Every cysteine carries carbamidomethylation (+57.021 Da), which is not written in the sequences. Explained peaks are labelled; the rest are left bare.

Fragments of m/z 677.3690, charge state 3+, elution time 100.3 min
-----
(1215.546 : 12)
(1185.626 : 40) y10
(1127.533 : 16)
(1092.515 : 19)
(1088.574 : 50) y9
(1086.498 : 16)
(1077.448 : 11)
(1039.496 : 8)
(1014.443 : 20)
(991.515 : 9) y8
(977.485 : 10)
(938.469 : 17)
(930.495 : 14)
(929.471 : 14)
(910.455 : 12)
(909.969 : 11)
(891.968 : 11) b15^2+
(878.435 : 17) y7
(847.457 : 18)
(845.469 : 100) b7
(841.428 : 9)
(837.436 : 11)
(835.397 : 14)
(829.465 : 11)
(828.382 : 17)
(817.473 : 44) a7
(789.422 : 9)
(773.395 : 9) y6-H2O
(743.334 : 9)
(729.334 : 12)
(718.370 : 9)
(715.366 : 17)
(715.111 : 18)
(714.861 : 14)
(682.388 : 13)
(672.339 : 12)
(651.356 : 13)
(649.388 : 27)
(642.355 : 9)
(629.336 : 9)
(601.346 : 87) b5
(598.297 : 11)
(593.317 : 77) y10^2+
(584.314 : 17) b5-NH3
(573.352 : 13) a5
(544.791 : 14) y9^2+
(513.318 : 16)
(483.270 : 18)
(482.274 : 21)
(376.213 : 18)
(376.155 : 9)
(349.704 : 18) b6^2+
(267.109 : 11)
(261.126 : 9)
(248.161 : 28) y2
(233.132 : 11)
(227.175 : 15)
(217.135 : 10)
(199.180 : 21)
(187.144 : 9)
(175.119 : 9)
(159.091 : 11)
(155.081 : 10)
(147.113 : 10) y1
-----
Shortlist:
* RFSPIPFPPLSYKHDTK, near certain
Theoretical neutral mass: 2029.0785 Da
Precursor mass error: +3.3 ppm
Intensity explained: 46%
Taxon: Homo sapiens
Residues the ladder does not order: R1-I5, S11-D15

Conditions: Species sampled: Homo sapiens. Recorded for this sample: strain: HEK293T; material: cells. Proteolysis was carried out with trypsin. Fragmentation mode: HCD.